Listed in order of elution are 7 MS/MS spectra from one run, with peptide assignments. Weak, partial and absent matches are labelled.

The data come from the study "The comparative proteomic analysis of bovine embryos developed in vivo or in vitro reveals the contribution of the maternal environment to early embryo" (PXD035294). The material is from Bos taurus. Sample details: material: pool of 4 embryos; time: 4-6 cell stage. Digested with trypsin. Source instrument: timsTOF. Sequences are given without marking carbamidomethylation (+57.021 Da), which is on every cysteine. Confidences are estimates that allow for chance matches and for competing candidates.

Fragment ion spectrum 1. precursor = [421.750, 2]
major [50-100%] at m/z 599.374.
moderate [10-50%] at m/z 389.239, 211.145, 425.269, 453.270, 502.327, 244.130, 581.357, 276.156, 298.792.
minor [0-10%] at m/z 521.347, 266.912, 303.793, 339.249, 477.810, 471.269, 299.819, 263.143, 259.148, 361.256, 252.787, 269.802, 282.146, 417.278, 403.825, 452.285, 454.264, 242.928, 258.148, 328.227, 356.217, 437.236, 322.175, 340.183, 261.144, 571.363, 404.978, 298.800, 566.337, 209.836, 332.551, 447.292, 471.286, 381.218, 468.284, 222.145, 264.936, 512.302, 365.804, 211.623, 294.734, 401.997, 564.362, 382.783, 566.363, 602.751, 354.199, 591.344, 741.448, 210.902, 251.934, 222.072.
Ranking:
- DKLPLEK: weak, 50%
- DKPLLEK: very weak, 5%
These differ by one swap of neighbours.
Precursor neutral mass: 841.485 Da
Fragment ions for the leading candidate: y5 599.374, y3 389.239, internal LP 211.145, internal LPLE 453.270, b2 244.130, y5-H2O 581.357, y2 276.156, b4 454.264, y2-H2O 258.148, b4-NH3 437.236, b3-NH3 340.183, y4-H2O 468.284

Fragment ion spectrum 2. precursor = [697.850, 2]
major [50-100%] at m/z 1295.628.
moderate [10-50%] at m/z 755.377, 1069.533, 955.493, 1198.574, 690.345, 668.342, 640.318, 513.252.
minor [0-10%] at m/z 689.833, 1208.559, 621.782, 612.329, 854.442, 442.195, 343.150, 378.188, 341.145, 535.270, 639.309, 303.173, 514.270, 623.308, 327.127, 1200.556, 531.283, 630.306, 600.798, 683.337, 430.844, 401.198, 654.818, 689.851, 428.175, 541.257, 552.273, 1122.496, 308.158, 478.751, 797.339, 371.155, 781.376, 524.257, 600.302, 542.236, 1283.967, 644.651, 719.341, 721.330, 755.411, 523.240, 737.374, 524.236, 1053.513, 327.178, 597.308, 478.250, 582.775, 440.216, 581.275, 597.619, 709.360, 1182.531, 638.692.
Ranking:
- VPENTVSHEVQR: very strong, 99%
Mods: none
Formula: C58H95N19O21
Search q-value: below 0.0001
From protein: Cadherin 3 (CDH3, A0AAA9T6Z9)
Protein positions: 387-398
Precursor neutral mass: 1393.685 Da
Order not shown by the fragments: E9-V10, Q11-R12
Fragment ions: y11 1295.628, y6 755.377, y9 1069.533, y8 955.493, y10 1198.574, y5 668.342, b6 640.318, a6 612.329, y7 854.442, y6++ 378.188, internal PEN 341.145, y9++ 535.270, y11-H2O++ 639.309, y2 303.173, b6-NH3 623.308, y4 531.283, b5 541.257, b3-H2O 308.158, y8++ M+1 478.751, b5-H2O 523.240, y6-H2O 737.374, b5-NH3 524.236, y8++ 478.250, b4 440.216

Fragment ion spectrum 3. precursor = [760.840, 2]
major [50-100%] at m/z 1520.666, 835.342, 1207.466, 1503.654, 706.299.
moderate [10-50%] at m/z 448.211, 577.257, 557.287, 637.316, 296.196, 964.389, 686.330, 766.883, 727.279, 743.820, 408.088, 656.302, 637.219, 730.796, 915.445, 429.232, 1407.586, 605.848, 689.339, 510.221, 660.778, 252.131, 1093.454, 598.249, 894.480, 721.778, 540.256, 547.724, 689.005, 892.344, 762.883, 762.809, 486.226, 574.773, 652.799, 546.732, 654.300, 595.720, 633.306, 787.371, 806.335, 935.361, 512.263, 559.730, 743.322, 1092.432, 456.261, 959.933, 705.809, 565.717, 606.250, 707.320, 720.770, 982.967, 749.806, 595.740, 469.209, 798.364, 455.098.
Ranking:
- LSLDQEEEEDASR: very strong, 99%
Mods: none
Formula: C60H97N17O29
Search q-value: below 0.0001
From protein: Craniofacial development protein 2 (CFDP2, O02751)
Protein positions: 67-79
Precursor neutral mass: 1519.665 Da
Order not shown by the fragments: D10-R13
Fragment ions: precursor 1520.666, y7 835.342, y10 1207.466, y6 706.299, y4 448.211, y5 577.257, b5 557.287, b3-H2O 296.196, y8 964.389, b6 686.330, b4 429.232, y12 1407.586, y11++ 660.778, b5-NH3 540.256, y9++ 546.732, y10-NH3++ 595.720, y9 1092.432, b7-NH3 798.364

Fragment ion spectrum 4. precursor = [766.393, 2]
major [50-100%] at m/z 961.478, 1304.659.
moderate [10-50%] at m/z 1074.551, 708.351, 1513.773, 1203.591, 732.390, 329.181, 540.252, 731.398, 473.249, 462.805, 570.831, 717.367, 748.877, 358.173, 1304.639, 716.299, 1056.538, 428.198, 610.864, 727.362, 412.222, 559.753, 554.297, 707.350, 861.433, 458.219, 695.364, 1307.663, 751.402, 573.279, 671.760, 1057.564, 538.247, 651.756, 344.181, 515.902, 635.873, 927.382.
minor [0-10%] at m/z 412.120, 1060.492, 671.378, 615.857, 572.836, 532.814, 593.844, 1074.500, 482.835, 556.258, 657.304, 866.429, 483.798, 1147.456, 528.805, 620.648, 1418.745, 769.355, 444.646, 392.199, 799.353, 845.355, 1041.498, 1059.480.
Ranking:
- VQTEITEQEDLVK: strong, 90%
Mods: none
Formula: C65H110N16O26
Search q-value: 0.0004
From protein: Golgin B1 (GOLGB1, A0AAA9SMB5)
Protein positions: 1435-1447
Precursor neutral mass: 1530.771 Da
Order not shown by the fragments: V1-Q2, T6-E7, Q8-K13
Fragment ions: y8 961.478, y11 1304.659, y9 1074.551, y12-NH3++ 708.351, y10 1203.591, b3 329.181, y6 731.398, y9-H2O 1056.538, b4 458.219, internal TEI 344.181

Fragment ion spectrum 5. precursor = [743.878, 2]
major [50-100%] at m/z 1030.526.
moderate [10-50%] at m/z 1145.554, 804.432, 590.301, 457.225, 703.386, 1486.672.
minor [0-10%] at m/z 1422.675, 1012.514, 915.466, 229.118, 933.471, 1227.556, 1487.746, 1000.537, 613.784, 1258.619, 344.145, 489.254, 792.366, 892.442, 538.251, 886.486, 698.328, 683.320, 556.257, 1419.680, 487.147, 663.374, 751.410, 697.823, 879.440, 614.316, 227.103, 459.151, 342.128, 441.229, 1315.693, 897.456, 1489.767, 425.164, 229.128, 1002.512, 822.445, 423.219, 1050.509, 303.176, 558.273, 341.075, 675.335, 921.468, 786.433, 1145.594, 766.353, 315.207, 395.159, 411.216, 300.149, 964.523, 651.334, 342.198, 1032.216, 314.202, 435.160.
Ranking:
- LDIDPETITWQR: very strong, 99%
Mods: none
Formula: C66H103N17O22
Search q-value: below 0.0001
From protein: C-1-tetrahydrofolate synthase, cytoplasmic (MTHFD1, A4FUD0)
Protein positions: 521-532
Precursor neutral mass: 1485.741 Da
Order not shown by the fragments: L1-D2, Q11-R12
Fragment ions: y8 1030.526, y9 1145.554, y6 804.432, y4 590.301, b4 457.225, y5 703.386, y8-H2O 1012.514, y7-H2O 915.466, b2 229.118, y7 933.471, y10 1258.619, internal DID 344.145, y3 489.254, b6 683.320, b8-H2O 879.440, internal PE 227.103, internal DPE 342.128, internal PETI 441.229, b8 897.456, y2 303.176, b7-H2O 766.353, b3 342.198, a3 314.202

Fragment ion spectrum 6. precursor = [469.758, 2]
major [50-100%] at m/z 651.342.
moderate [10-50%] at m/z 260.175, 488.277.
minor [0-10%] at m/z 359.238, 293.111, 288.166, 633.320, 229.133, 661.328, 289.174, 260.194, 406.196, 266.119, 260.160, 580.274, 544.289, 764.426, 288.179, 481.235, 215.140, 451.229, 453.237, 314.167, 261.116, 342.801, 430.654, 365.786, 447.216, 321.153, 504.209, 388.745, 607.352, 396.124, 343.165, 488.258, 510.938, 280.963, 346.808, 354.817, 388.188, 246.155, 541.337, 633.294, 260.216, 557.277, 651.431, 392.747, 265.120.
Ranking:
- EALHELAR: strong, 90%
Mods: none
Formula: C40H67N13O13
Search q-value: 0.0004
From protein: Endothelin converting enzyme like 1 (ECEL1, A0AAA9U1T2)
Protein positions: 555-562
Precursor neutral mass: 937.501 Da
Order not shown by the fragments: E1-L3, A7-R8
Fragment ions: y4 488.277, y3 359.238, y2-NH3 229.133, b5 580.274, b4 451.229, b3 314.167, y2 246.155

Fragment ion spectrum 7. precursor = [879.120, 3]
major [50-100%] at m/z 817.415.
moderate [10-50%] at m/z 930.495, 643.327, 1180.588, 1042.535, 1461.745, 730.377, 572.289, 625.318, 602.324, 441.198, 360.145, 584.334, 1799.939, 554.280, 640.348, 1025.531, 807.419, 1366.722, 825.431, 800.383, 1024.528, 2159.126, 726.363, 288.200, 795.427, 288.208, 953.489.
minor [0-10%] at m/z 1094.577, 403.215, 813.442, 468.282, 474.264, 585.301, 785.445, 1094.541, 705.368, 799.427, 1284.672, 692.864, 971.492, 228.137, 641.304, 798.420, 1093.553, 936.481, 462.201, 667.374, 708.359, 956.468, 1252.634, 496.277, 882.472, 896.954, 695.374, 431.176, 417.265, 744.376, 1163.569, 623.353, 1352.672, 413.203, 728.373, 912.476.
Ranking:
- EETVLATVQALQTASYLSQQADLR: very strong, 99%
Mods: none
Formula: C113H187N31O41
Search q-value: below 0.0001
From protein: Dolichyl-diphosphooligosaccharide--protein glycosyltransferase subunit 2 (RPN2, Q3SZI6)
Protein positions: 155-178
Precursor neutral mass: 2634.338 Da
Order not shown by the fragments: E1-T3, V4-L5, L11-Q12, T13-A14, A21-D22, L23-R24
Fragment ions: y7 817.415, y8 930.495, b6 643.327, y10 1180.588, b10 1042.535, y6 730.377, b5 572.289, b6-H2O 625.318, y5 602.324, b4-H2O 441.198, b3 360.145, b5-H2O 554.280, b10-NH3 1025.531, b13-H2O 1366.722, b8-H2O 825.431, y7-NH3 800.383, b10-H2O 1024.528, y20-H2O 2159.126, b7-H2O 726.363, y2 288.200, b9-H2O 953.489, y4 474.264, y5-NH3 585.301, b9 971.492, y9 1093.553, y16++ 896.954, b7 744.376, y10-NH3 1163.569, y12 1352.672, y8-H2O 912.476